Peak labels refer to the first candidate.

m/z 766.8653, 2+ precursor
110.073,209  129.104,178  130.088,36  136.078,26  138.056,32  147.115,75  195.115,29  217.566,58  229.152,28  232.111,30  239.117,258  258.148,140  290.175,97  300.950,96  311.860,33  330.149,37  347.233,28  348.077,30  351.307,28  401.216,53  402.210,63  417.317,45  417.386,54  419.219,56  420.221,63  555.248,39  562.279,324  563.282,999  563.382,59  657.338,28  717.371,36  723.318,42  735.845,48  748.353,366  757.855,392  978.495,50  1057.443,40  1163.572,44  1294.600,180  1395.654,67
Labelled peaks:
y1+ +K: 147.12
y3+ +SL: 347.23
y9+: 978.50
y11+ +GQ: 1163.57
y12+ +M: 1294.60
y13+ +T: 1395.65
b2+ +HT: 239.12
b5+ +MGQ: 555.25
b10+: 1057.44
y1-H2O+: 129.10
y1-NH3+: 130.09
parent-H2O++: 757.86
imm. H: 110.07
Plausible peptides: {"HTMGQTQSGEESLK": 0.90}
Modifications: none
Calculated monoisotopic mass: 1531.6937 Da
Precursor error: +14.6 ppm
Bond coverage: 7 of 13
From protein: ATP-binding protein (KIJ12_01820, A0A9Q3XSH8)
Organism: Leuconostoc gasicomitatum
Residues the ladder does not order: G4-Q5, T6-E10, S12-L13

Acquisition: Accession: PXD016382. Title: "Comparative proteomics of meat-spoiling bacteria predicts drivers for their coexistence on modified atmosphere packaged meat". Recorded for this sample: material: bacterial cells; medium: meat simulation medium; time: exponential growth phase. Cleaved with trypsin. Which instrument and fragmentation? Q Exactive HF-X and HCD.